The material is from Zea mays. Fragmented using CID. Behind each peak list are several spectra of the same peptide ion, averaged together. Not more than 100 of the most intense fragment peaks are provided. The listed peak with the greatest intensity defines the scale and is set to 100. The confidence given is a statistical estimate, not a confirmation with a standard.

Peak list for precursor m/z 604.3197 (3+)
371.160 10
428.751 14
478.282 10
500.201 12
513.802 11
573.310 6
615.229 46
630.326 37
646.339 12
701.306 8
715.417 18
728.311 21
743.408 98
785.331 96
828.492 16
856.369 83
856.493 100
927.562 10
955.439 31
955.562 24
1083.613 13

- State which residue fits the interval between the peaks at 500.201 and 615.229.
  The spacing comes out at 115.028. That corresponds to aspartate (D), residue mass 115.027.

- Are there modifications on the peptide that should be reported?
  No, nothing to report.

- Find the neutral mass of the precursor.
  From (m/z − 1.00728) × 3 we get 1809.937 Da.

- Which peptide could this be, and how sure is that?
  RPYGVGLLVAGLDESGAH
Estimated probability: 0.99
Competing matches: nothing close

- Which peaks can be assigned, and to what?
  856.493 = b8, 743.408 = b7, 785.331 = y8, 856.369 = y9, 615.229 = y6, 630.326 = b6, 955.439 = y10, 955.562 = b9, 728.311 = y7, 715.417 = a7, 828.492 = a8, 428.751 = b8++, 1083.613 = b11, 500.201 = y5, 513.802 = b10++, 371.160 = y4, 927.562 = a9, 478.282 = b9++, 573.310 = b5

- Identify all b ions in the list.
  b5, b6, b7, b8, b9, b10 and b11.

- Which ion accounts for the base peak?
  m/z 856.493: b8, the first 8 residues (RPYGVGLL), charge 1+.

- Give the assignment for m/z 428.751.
  Peak at m/z 428.751, assigned b8++: the first 8 residues (RPYGVGLL), charge 2+.

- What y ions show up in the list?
  y4, y5, y6, y7, y8, y9 and y10.